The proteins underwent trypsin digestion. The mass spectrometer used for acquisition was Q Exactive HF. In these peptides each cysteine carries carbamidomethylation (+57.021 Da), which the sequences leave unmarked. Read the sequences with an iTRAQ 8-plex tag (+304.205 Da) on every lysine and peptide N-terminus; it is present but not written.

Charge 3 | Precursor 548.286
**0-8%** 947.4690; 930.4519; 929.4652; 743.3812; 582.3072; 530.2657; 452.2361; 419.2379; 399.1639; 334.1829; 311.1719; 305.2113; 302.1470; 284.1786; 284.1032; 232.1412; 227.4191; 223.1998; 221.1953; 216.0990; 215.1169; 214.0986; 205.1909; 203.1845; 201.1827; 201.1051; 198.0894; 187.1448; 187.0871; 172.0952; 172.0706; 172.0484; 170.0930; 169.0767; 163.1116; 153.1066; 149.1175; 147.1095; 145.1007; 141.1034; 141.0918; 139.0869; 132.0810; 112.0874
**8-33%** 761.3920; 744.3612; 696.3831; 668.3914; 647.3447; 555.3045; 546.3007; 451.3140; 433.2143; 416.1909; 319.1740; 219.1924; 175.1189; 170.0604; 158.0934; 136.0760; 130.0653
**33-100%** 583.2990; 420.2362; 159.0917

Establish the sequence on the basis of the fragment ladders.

The uncharged mass of the precursor at m/z 548.286 (3+) is 1641.836 Da.

For the y series, read from the C-terminus and start from water plus a proton (19.018):
y1 175.1189: +156.1011 = R
y2 232.1412: +57.0223 = G
y3 319.1740: +87.0328 = S
y4 433.2143: +114.0403 = N
y5 546.3007: +113.0864 = L/I
y6 647.3447: +101.0440 = T
y7 761.3920: +114.0473 = N
y8 947.4690: +186.0770 = W
Going from the last y ion to the whole peptide (MH+): 695.37 = a gap, not read here

b-ion ladder, read starting at the N-terminus, from a single proton (1.007):
b1 420.2362: +419.2289 = D with the terminal +304.21
b2 583.2990: +163.0628 = Y
b3 696.3831: +113.0841 = L/I

Match = DYIWNTLNSGR, mass (calc.) = 1641.842 Da. The steps do not tell L from I, so the letters chosen there are not shown by the ladders.

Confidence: confident, 99%
Fragment ions: 112.09 (imm(R-NH3)); 136.08 (imm(Y)); 158.09 (y(1)-NH3); 159.09 (imm(W)); 175.12 (y(1)); 198.09 (int NT-H2O); 215.12 (y(2)-NH3); 216.10 (int NT); 232.14 (y(2)); 302.15 (y(3)-NH3); 305.21 (intact tag); 319.17 (y(3)); 416.19 (y(4)-NH3); 420.24 (b(1)); 433.21 (y(4)); 546.30 (y(5)); 555.30 (a(2)); 583.30 (b(2)); 647.34 (y(6)); 668.39 (a(3)); 696.38 (b(3)); 743.38 (y(7)-H2O); 744.36 (y(7)-NH3); 761.39 (y(7)); 929.47 (y(8)-H2O); 930.45 (y(8)-NH3); 947.47 (y(8))